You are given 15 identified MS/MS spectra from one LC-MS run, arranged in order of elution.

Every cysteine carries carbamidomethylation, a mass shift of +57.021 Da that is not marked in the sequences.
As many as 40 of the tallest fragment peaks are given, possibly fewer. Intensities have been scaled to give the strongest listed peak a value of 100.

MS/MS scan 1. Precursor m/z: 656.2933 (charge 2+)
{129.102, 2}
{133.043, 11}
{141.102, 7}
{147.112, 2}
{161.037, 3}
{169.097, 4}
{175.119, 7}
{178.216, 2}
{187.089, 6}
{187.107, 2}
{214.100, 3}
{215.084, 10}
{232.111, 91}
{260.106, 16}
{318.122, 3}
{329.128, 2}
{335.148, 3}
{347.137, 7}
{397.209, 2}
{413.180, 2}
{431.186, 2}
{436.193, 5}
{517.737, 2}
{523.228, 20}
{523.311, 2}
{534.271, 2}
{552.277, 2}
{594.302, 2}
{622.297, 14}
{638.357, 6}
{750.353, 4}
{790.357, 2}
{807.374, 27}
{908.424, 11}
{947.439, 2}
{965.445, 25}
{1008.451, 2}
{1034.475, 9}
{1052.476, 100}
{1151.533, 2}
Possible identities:
1. CVSGTGQVSTCR	confident
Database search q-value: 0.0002; Neutral mass: 1310.572 Da
Annotation: [(133.043, "a1"), (169.097, "internal VS-H2O"), (175.119, "y1"), (187.107, "internal VS"), (232.111, "a2"), (260.106, "b2"), (318.122, "y2-NH3"), (329.128, "b3-H2O"), (335.148, "y2"), (347.137, "b3"), (436.193, "y3"), (517.737, "y10-H2O++"), (523.228, "y4"), (622.297, "y5"), (750.353, "y6"), (790.357, "y7-NH3"), (807.374, "y7"), (908.424, "y8"), (947.439, "y9-H2O"), (965.445, "y9"), (1034.475, "y10-H2O"), (1052.476, "y10"), (1151.533, "y11")]

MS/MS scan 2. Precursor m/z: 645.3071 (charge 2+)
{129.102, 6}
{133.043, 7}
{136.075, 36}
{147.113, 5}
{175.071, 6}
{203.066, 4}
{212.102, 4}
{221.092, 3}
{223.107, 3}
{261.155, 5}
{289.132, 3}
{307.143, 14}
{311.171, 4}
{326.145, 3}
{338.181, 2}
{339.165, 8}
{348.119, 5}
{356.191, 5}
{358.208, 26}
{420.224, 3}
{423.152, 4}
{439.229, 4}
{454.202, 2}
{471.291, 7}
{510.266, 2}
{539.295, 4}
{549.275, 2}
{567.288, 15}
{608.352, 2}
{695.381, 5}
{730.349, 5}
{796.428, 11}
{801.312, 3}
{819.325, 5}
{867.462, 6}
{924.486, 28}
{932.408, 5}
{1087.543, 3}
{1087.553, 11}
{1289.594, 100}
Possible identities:
1. DSYGATSHLPNK	confident
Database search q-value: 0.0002; Neutral mass: 1288.600 Da
Annotation: [(129.102, "y1-H2O"), (136.075, "imm Y"), (147.113, "y1"), (175.071, "a2"), (203.066, "b2"), (212.102, "internal PN"), (221.092, "internal YG"), (261.155, "y2"), (326.145, "internal TSH"), (338.181, "internal SHL"), (348.119, "b3-H2O"), (358.208, "y3"), (423.152, "b4"), (439.229, "internal TSHL"), (471.291, "y4"), (608.352, "y5"), (695.381, "y6"), (796.428, "y7"), (801.312, "b8-H2O"), (819.325, "b8"), (867.462, "y8"), (924.486, "y9"), (932.408, "b9"), (1087.553, "y10")]

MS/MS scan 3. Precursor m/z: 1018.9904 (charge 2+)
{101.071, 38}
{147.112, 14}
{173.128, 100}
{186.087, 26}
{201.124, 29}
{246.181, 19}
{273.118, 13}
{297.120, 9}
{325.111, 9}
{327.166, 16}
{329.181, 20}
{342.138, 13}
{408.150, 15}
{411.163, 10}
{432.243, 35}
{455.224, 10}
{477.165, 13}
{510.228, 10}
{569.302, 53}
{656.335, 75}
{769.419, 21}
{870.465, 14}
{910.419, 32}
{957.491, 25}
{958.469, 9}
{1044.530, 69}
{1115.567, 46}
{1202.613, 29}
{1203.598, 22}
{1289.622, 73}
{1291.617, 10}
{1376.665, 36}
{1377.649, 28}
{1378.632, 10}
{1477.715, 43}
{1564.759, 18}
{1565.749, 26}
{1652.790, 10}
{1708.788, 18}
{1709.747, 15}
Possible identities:
1. SIQGSSTSSSASSTLSHGEVK	confident
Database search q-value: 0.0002; Neutral mass: 2035.966 Da
Annotation: [(101.071, "imm Q"), (147.112, "y1"), (173.128, "a2"), (186.087, "internal QG"), (201.124, "b2"), (246.181, "y2"), (273.118, "internal QGS"), (329.181, "b3"), (411.163, "internal SHGE"), (432.243, "y4"), (455.224, "b5-H2O"), (569.302, "y5"), (656.335, "y6"), (769.419, "y7"), (870.465, "y8"), (910.419, "y19-NH3++"), (957.491, "y9"), (1044.530, "y10"), (1115.567, "y11"), (1202.613, "y12"), (1289.622, "y13"), (1376.665, "y14"), (1477.715, "y15"), (1564.759, "y16"), (1708.788, "y18")]

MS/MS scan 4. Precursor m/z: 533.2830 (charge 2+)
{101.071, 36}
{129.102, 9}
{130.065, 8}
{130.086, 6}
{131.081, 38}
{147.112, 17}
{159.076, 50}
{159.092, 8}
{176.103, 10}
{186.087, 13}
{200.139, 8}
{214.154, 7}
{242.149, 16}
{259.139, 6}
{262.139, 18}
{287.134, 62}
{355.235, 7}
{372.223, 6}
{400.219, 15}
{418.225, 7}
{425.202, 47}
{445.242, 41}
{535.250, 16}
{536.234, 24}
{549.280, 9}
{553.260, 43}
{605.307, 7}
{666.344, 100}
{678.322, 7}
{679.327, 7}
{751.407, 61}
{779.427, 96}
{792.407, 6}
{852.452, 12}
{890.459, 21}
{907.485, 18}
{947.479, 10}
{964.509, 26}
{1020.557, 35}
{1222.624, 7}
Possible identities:
1. TGQLIQYDK	confident
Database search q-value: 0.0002; Neutral mass: 1064.551 Da
Annotation: [(101.071, "imm Q"), (129.102, "y1-H2O"), (130.086, "y1-NH3"), (131.081, "a2"), (147.112, "y1"), (159.076, "b2"), (186.087, "internal GQ"), (214.154, "internal QL-CO"), (242.149, "internal QL"), (259.139, "a3"), (262.139, "y2"), (287.134, "b3"), (355.235, "internal QLI"), (372.223, "a4"), (400.219, "b4"), (425.202, "y3"), (445.242, "y7-H2O++"), (535.250, "y4-H2O"), (536.234, "y4-NH3"), (553.260, "y4"), (666.344, "y5"), (779.427, "y6"), (890.459, "y7-NH3"), (907.485, "y7"), (947.479, "y8-NH3"), (964.509, "y8")]

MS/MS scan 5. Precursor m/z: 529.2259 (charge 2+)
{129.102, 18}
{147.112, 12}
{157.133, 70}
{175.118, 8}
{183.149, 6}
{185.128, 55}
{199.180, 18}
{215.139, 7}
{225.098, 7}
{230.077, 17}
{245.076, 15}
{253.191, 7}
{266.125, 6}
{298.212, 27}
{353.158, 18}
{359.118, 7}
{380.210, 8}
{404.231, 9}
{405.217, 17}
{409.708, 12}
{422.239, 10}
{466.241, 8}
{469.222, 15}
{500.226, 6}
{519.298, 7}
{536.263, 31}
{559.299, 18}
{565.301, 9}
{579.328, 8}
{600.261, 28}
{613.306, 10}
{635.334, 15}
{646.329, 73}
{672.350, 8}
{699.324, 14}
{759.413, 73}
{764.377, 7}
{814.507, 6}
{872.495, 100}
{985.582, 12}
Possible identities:
1. GGDEVMFM[Oxidation]R	probable
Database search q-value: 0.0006; Neutral mass: 1056.437 Da
Annotation: [(175.118, "y1"), (230.077, "b3"), (359.118, "b4"), (469.222, "y3"), (536.263, "y4-CH4SO"), (600.261, "y4"), (635.334, "y5-CH4SO"), (699.324, "y5"), (764.377, "y6-CH4SO")]

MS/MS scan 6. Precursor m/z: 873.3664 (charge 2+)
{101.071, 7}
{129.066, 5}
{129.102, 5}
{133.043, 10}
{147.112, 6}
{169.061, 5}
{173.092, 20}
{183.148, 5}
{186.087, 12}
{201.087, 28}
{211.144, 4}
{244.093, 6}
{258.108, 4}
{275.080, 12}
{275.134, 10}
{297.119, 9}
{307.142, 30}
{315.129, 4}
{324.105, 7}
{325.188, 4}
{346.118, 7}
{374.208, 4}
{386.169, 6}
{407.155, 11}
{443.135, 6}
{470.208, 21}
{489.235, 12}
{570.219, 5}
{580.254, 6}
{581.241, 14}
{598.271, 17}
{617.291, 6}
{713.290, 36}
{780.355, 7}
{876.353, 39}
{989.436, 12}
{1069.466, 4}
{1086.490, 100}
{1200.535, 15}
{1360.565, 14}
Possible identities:
1. AEGQCNPLYDQYCK	confident
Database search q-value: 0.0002; Neutral mass: 1744.718 Da
Annotation: [(101.071, "imm Q"), (129.102, "y1-H2O"), (133.043, "imm C(cam)"), (147.112, "y1"), (173.092, "a2"), (183.148, "internal PL-CO"), (186.087, "internal GQ"), (201.087, "b2"), (211.144, "internal PL"), (244.093, "internal DQ"), (258.108, "b3"), (275.080, "internal CN"), (297.119, "internal EGQ-H2O"), (307.142, "y2"), (315.129, "internal EGQ"), (325.188, "internal NPL"), (346.118, "internal GQC"), (374.208, "internal PLY"), (386.169, "b4"), (407.155, "internal YDQ"), (470.208, "y3"), (489.235, "internal PLYD"), (570.219, "internal YDQY"), (580.254, "y4-H2O"), (581.241, "y4-NH3"), (617.291, "internal PLYDQ"), (713.290, "y5"), (780.355, "internal PLYDQY"), (876.353, "y6"), (989.436, "y7"), (1069.466, "y8-NH3"), (1086.490, "y8"), (1200.535, "y9"), (1360.565, "y10")]

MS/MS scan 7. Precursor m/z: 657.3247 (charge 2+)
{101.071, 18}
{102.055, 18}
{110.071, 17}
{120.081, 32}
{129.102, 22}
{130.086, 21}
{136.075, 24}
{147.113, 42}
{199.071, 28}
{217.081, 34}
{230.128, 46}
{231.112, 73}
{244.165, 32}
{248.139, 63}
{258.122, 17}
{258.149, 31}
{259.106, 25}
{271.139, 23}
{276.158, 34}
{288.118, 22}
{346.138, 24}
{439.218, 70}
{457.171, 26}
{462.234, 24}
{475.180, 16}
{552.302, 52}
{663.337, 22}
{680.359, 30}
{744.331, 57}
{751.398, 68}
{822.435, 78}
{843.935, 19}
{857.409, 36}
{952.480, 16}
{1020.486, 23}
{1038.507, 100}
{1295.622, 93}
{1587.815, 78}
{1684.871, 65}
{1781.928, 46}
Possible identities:
1. QFSEAAQLYEK	confident
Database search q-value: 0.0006; Neutral mass: 1312.635 Da
Annotation: [(101.071, "a1"), (102.055, "imm E"), (120.081, "imm F"), (129.102, "y1-H2O"), (130.086, "y1-NH3"), (136.075, "imm Y"), (147.113, "y1"), (199.071, "internal SE-H2O"), (217.081, "internal SE"), (248.139, "a2"), (258.122, "b2-H2O"), (259.106, "b2-NH3"), (271.139, "internal AAQ"), (276.158, "y2"), (288.118, "internal SEA"), (346.138, "b3-NH3"), (439.218, "y3"), (475.180, "b4-NH3"), (552.302, "y4"), (663.337, "y5-NH3"), (680.359, "y5"), (744.331, "b7-H2O"), (751.398, "y6"), (822.435, "y7"), (857.409, "b8-H2O"), (1020.486, "b9-H2O")]

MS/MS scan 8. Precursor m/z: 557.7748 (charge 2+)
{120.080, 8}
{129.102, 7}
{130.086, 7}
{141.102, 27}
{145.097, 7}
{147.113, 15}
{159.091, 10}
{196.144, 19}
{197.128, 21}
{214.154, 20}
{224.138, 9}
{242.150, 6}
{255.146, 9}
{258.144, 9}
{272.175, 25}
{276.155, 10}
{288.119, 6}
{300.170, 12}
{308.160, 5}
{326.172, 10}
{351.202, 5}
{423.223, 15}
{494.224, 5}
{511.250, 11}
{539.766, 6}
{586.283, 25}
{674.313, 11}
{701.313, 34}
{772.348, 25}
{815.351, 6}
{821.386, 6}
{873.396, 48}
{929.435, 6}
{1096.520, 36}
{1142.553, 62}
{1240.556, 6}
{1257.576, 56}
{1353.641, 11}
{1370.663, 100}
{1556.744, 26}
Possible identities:
1. QLTADYFEK	confident
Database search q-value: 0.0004; Neutral mass: 1113.535 Da
Annotation: [(120.080, "imm F"), (129.102, "y1-H2O"), (130.086, "y1-NH3"), (147.113, "y1"), (214.154, "a2"), (224.138, "b2-H2O"), (242.150, "b2"), (258.144, "y2-H2O"), (276.155, "y2"), (288.119, "internal TAD"), (326.172, "b3-NH3"), (423.223, "y3"), (511.250, "b5-H2O"), (586.283, "y4"), (674.313, "b6-H2O"), (701.313, "y5"), (772.348, "y6"), (821.386, "b7-H2O"), (873.396, "y7")]

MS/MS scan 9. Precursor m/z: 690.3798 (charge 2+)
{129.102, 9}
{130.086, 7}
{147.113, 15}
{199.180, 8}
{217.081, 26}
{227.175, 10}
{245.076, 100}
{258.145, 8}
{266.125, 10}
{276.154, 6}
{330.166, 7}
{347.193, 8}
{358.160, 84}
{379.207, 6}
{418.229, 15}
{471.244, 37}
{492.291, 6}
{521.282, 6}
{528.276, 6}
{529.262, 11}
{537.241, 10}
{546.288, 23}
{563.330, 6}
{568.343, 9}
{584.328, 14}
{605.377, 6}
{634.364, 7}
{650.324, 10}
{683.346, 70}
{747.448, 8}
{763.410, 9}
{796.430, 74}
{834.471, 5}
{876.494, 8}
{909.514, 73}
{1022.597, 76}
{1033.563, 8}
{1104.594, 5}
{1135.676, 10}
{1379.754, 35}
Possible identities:
1. DEILLLHQAAEK	confident
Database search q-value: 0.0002; Neutral mass: 1378.745 Da
Annotation: [(129.102, "y1-H2O"), (130.086, "y1-NH3"), (147.113, "y1"), (199.180, "internal IL-CO"), (217.081, "a2"), (227.175, "internal IL"), (245.076, "b2"), (258.145, "y2-H2O"), (266.125, "internal HQ"), (276.154, "y2"), (330.166, "a3"), (347.193, "y3"), (358.160, "b3"), (379.207, "internal LHQ"), (418.229, "y4"), (471.244, "b4"), (492.291, "internal LLHQ"), (528.276, "y5-H2O"), (529.262, "y5-NH3"), (546.288, "y5"), (568.343, "y10++"), (584.328, "b5"), (683.346, "y6"), (796.430, "y7"), (834.471, "b7"), (909.514, "y8"), (1022.597, "y9"), (1033.563, "b9"), (1104.594, "b10"), (1135.676, "y10"), (1379.754, "p")]

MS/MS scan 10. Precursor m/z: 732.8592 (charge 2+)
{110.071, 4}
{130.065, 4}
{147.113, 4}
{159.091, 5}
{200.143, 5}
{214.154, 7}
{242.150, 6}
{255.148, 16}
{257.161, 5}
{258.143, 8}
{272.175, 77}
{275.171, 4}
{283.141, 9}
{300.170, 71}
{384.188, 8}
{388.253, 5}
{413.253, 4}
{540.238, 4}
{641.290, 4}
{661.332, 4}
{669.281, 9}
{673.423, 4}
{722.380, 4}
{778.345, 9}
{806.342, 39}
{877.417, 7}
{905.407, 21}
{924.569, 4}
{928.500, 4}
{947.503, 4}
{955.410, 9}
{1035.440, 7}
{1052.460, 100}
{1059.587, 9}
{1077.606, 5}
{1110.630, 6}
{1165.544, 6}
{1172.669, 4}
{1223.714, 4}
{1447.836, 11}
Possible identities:
1. WLIPGQEQEHVE	probable
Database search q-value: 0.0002; Neutral mass: 1463.704 Da
Annotation: [(110.071, "imm H"), (159.091, "imm W"), (272.175, "a2"), (283.141, "internal PGQ"), (300.170, "b2"), (384.188, "y3"), (413.253, "b3"), (540.238, "internal PGQEQ"), (641.290, "y5"), (669.281, "internal PGQEQE"), (955.410, "y8"), (1035.440, "y9-NH3"), (1052.460, "y9"), (1165.544, "y10")]

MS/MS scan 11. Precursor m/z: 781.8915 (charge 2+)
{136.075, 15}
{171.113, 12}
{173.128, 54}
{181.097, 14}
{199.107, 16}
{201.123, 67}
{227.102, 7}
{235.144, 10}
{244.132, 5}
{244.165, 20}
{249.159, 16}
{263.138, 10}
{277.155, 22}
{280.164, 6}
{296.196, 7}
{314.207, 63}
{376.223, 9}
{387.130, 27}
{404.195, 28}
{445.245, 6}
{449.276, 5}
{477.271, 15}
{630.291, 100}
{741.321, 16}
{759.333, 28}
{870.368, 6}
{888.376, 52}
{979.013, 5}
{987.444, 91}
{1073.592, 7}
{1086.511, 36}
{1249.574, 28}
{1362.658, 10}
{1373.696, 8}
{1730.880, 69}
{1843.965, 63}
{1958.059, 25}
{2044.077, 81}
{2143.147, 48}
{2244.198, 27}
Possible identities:
1. SILYVVEEPECPK	confident
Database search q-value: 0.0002; Neutral mass: 1561.768 Da
Annotation: [(136.075, "imm Y"), (173.128, "a2"), (199.107, "internal EP-CO"), (201.123, "b2"), (227.102, "internal EP"), (235.144, "internal YV-CO"), (244.165, "y2"), (249.159, "internal LY-CO"), (263.138, "internal YV"), (277.155, "internal LY"), (296.196, "b3-H2O"), (314.207, "b3"), (376.223, "internal LYV"), (387.130, "internal PEC"), (404.195, "y3"), (449.276, "a4"), (477.271, "b4"), (630.291, "y5"), (741.321, "y6-H2O"), (759.333, "y6"), (870.368, "y7-H2O"), (888.376, "y7"), (987.444, "y8"), (1086.511, "y9"), (1249.574, "y10"), (1362.658, "y11")]

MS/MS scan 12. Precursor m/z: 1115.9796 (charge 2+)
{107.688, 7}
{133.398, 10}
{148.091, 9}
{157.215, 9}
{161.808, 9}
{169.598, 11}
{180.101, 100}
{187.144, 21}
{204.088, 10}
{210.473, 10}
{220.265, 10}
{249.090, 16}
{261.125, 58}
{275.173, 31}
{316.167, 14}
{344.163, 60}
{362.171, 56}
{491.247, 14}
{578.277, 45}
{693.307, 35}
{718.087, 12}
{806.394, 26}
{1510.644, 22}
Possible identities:
1. LM[Oxidation]TIMDSMNDQELDSTDGAK	probable
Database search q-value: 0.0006; Neutral mass: 2229.945 Da
Annotation: [(249.090, "internal M[Oxidation]T"), (261.125, "b2"), (275.173, "y3"), (344.163, "b3-H2O"), (362.171, "b3"), (491.247, "y5"), (578.277, "y6"), (693.307, "y7"), (806.394, "y8"), (1510.644, "y14")]

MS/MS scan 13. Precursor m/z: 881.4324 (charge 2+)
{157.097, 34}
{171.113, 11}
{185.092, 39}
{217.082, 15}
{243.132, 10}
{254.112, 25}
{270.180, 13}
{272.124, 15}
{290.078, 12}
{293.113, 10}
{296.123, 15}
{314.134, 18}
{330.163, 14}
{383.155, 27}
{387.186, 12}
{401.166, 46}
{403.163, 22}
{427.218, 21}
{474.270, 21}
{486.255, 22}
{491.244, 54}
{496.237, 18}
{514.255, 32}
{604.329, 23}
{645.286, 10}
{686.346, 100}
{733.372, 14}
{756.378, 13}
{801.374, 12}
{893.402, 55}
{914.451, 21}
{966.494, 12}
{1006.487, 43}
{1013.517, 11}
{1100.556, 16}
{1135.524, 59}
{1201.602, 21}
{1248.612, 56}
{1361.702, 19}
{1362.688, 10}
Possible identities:
1. SPSELLEICELSQEK	confident
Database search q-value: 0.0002; Neutral mass: 1760.850 Da
Annotation: [(157.097, "a2"), (185.092, "b2"), (217.082, "internal SE"), (243.132, "internal EL"), (254.112, "b3-H2O"), (272.124, "b3"), (290.078, "internal CE"), (296.123, "internal PSE-H2O"), (314.134, "internal PSE"), (330.163, "internal SEL"), (383.155, "b4-H2O"), (387.186, "y3-NH3"), (401.166, "b4"), (403.163, "internal EIC"), (427.218, "internal PSEL"), (486.255, "a5"), (491.244, "y4"), (496.237, "b5-H2O"), (514.255, "b5"), (604.329, "y5"), (733.372, "y6"), (756.378, "b7"), (893.402, "y7"), (1006.487, "y8"), (1135.524, "y9"), (1248.612, "y10"), (1361.702, "y11")]

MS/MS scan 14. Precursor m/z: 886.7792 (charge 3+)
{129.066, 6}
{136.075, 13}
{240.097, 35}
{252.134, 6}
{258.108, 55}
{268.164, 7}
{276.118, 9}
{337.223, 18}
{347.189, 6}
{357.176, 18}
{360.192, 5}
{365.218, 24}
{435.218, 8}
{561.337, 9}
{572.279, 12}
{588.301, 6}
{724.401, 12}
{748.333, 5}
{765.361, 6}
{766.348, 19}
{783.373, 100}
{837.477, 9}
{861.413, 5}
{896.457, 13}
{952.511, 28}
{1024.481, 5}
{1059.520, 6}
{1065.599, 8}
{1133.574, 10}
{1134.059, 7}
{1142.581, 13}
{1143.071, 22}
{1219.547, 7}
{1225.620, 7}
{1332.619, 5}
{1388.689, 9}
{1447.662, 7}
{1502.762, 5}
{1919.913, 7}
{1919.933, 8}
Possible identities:
1. SSTVPPGLPVYLDLCYIPNHSNSK	probable
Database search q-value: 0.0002; Neutral mass: 2657.316 Da
Annotation: [(136.075, "imm Y"), (252.134, "internal PPG"), (258.108, "b3-H2O"), (268.164, "internal PGL"), (276.118, "b3"), (357.176, "b4-H2O"), (360.192, "internal PVY"), (365.218, "internal PPGL"), (435.218, "y4"), (561.337, "internal PPGLPV"), (572.279, "y5"), (588.301, "internal PVYLD"), (765.361, "y7-H2O"), (766.348, "y7-NH3"), (783.373, "y7"), (896.457, "y8"), (1059.520, "y9"), (1133.574, "y20-H2O++"), (1134.059, "y20-NH3++"), (1142.581, "y20++"), (1219.547, "y10"), (1332.619, "y11"), (1447.662, "y12"), (1919.933, "y16")]

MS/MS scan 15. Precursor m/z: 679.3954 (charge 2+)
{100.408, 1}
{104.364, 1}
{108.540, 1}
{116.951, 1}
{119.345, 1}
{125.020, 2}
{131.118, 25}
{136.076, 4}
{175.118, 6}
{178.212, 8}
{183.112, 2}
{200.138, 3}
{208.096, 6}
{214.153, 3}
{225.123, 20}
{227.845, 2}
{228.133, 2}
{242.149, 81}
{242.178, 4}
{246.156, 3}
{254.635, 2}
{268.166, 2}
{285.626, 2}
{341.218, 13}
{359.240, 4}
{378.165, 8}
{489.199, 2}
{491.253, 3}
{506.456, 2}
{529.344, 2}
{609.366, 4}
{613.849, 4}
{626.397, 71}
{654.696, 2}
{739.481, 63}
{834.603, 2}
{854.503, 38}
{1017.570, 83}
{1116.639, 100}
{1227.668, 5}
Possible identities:
1. LQVYDLPGILAR	confident
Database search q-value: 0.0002; Neutral mass: 1356.776 Da
Annotation: [(136.076, "imm Y"), (175.118, "y1"), (200.138, "internal QV-CO"), (214.153, "a2"), (225.123, "b2-NH3"), (228.133, "internal QV"), (242.149, "b2"), (246.156, "y2"), (268.166, "internal LPG"), (341.218, "b3"), (359.240, "y3"), (378.165, "internal VYD"), (491.253, "internal VYDL"), (529.344, "y5"), (609.366, "y6-NH3"), (613.849, "y11-H2O++"), (626.397, "y6"), (739.481, "y7"), (854.503, "y8"), (1017.570, "y9"), (1116.639, "y10"), (1227.668, "y11-NH3")]

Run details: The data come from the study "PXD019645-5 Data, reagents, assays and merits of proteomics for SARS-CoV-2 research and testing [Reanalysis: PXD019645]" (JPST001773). The digest was prepared with trypsin. Spectra from Orbitrap Fusion Lumos.